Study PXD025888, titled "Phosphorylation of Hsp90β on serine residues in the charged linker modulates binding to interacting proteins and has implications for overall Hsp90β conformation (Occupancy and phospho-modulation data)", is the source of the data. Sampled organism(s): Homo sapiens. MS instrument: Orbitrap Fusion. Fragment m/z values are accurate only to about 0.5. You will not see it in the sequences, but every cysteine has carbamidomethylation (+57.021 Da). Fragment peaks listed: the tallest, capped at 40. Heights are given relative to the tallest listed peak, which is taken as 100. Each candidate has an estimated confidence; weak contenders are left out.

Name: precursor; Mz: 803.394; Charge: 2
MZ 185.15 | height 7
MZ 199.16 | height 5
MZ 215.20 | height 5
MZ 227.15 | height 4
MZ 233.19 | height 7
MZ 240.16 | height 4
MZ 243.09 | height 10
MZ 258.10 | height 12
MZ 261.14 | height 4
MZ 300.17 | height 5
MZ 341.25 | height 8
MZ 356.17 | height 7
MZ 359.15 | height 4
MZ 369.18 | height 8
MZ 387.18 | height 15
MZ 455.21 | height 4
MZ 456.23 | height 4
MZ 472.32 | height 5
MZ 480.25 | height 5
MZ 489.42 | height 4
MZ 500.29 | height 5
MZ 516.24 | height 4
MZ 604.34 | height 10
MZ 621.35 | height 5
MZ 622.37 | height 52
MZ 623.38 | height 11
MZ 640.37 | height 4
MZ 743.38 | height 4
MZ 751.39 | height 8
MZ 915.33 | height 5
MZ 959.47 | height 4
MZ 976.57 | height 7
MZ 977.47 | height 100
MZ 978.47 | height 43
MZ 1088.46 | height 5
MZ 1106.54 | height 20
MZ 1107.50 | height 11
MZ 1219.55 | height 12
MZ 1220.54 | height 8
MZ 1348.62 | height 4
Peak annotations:
185.15	y1 +R[Label:13C(6)15N(4)]
622.37	y5
751.39	y6 +E
977.47	y8 +PE
489.42	y8++
1106.54	y9 +E
1219.55	y10 +L
1348.62	y11 +E
258.10	b3 +SGL
387.18	b4 +E
500.29	b5 +L
604.34	y5-H2O
959.47	y8-H2O
480.25	y8-H2O++
1088.46	y9-H2O
240.16	b3-H2O
369.18	b4-H2O
359.15	a4
472.32	a5
623.38	y5 isotope
978.47	y8 isotope
1107.50	y9 isotope
1220.54	y10 isotope
Ranking: {"SGLELEPEEPPGWR[Label:13C(6)15N(4)]": 0.99}
Mods: a heavy SILAC label on R14
Bond coverage: 7 of 13
Source protein: Rho guanine nucleotide exchange factor 1 (ARHGEF1, Q92888)
Observed mass: 1604.773 Da
Residues whose order the peaks leave open: S1-L3, P7-E8, P10-W13